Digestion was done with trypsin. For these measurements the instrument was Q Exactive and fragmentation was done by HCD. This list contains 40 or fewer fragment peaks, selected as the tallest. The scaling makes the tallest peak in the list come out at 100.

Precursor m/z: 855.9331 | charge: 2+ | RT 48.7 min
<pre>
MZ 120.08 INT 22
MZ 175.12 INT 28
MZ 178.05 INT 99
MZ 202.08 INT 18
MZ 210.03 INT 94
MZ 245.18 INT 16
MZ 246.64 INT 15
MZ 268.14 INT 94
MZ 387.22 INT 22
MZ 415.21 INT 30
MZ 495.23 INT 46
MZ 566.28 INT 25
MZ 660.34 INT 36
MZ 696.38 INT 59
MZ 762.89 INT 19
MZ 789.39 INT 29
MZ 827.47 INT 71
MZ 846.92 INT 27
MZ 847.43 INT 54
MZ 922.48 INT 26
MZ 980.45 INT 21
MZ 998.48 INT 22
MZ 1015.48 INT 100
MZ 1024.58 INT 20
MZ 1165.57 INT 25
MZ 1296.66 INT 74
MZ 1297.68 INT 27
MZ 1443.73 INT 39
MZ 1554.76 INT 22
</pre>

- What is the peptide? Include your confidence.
  [Gln->pyro-Glu]-QRFPALPEENIGNSR
Est. probability: 99%
Also possible: n/a

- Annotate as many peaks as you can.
  120.08 immonium F | 175.12 y1 | 202.08 int(NS) | 268.14 b2 | 387.22 a3 | 415.21 b3 | 495.23 b4-17 | 566.28 b5-17 | 660.34 y6 | 696.38 b6 | 789.39 y7 | 846.92 prec-18^2 | 847.43 prec-17^2 | 922.48 b8 | 1015.48 y9 | 1165.57 b10 | 1296.66 y12 | 1443.73 y13

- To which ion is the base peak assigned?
  m/z 1015.48 is labelled y9, which refers to the last 9 residues (PEENIGNSR), charge 1+.

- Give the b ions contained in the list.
  b2, b3, b6, b8 and b10.

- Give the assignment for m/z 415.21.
  m/z 415.21 = b3; the first 3 residues (QRF), charge 1+.